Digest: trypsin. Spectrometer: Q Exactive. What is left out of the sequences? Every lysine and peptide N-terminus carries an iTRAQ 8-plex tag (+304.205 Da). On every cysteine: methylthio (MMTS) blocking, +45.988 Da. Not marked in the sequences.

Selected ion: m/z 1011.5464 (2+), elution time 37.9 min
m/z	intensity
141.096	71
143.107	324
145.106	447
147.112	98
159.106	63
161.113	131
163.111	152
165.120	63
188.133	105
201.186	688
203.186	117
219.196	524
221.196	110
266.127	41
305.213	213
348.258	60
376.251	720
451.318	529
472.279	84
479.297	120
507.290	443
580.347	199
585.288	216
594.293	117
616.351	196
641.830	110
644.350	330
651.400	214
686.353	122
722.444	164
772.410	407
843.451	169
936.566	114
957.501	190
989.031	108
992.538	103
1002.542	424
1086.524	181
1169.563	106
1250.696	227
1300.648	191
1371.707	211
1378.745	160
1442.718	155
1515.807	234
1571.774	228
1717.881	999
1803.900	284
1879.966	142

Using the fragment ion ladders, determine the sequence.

Neutral precursor mass: 2021.078 Da, from m/z 1011.5464 at charge 2+.

In the y series, reading runs from the C-terminus and begins at water plus a proton (19.018):
y1 451.318: +432.300 = K(+304.21)
y3 651.400: +200.082 = a gap that may be A + E (this step gives no order)
y4 722.444: +71.044 = A
y6 936.566: +214.122 = a gap that may be L/I + T (this step gives no order)
y? 1250.696: +314.130 = a gap that may be Q + W (this step gives no order)
y? 1378.745: +128.049 = Q
y? 1515.807: +137.062 = H
From the last y ion up to MH+: 506.28 = a gap that may be A + M, or D + S, after taking off the terminal +304.21 (this step gives no order)

b ions read from the N-terminal end; the starting point is a proton (1.007):
b1 376.251: +375.244 = A with the terminal +304.21
b2 507.290: +131.039 = M
b3 644.350: +137.060 = H
b4 772.410: +128.060 = Q
b5 843.451: +71.041 = A
b6 957.501: +114.050 = N
b7 1086.524: +129.023 = E
b9 1300.648: +214.124 = a gap that may be L/I + T (this step gives no order)
b11 1442.718: +142.070 = perhaps A + A
b12 1571.774: +129.056 = E
From the final b ion to the whole peptide (MH+ minus water): 432.30 = K(+304.21)

Between the cleavages of b 1442.718 and y 651.400, by the precursor mass: 71.03 = A

Combined: AMHQANE[214.124 Da]AAEK. These steps give only the mass of each gap.

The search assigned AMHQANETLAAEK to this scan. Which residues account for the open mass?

214.124: TL, 214.132 by calculation
Its calculated mass is 2021.083 Da, and the precursor gives 2021.078.

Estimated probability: 0.99
Matched peaks:
ion	m/z
y(1)	451.32
y(3)	651.40
y(4)	722.44
y(6)	936.57
y(9)	1250.70
y(10)	1378.75
y(11)	1515.81
b(1)	376.25
b(2)	507.29
b(3)	644.35
b(4)	772.41
b(5)	843.45
b(6)	957.50
b(7)	1086.52
b(8)^2	594.29
b(9)	1300.65
b(10)	1371.71
b(10)^2	686.35
b(11)	1442.72
b(12)	1571.77
b(8)-18	1169.56
b(8)-18^2	585.29
b(9)-18^2	641.83
a(1)	348.26
a(2)	479.30
a(3)	616.35
prec-18^2	1002.54
internal HQ	266.13
cleaved tag	305.21